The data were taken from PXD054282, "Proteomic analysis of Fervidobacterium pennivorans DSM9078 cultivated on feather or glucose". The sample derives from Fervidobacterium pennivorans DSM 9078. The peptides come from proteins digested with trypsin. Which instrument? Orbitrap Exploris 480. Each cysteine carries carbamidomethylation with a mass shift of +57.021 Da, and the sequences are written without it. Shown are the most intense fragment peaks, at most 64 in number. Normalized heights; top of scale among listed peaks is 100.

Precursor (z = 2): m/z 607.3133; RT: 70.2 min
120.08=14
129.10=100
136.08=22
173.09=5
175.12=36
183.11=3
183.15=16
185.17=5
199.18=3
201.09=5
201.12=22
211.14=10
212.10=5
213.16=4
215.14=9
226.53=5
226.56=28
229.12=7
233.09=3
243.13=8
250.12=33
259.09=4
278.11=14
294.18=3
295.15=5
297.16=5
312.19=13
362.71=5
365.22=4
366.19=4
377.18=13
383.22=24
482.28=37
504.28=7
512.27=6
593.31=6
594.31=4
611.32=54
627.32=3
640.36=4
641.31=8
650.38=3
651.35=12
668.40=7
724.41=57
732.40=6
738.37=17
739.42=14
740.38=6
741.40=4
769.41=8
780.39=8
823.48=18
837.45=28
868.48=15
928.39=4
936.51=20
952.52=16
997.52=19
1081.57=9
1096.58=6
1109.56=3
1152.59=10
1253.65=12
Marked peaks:
* 120.08 = imm. F
* 136.08 = imm. Y
* 175.12 = y1
* 250.12 = a2
* 278.11 = b2
* 377.18 = b3
* 504.28 = y4
* 651.35 = y5
* 738.37 = y6
* 837.45 = y7
* 936.51 = y8
* 1081.57 = y9-H2O
Peptide: NYVVSFTLDR [very high, 99%]
Molecular formula: C55H84N14O17 | Calculated mass: 1212.6139 Da | Intensity explained: 26% | Cleavages seen: 6 of 9 | Source protein: Protein translocase subunit SecD (secD, H9UE72) | Residues: 197-206 | Taxon: Fervidobacterium pennivorans | Measured neutral mass: 1212.612 Da | Residues the ladder does not order: N1-Y2, T7-D9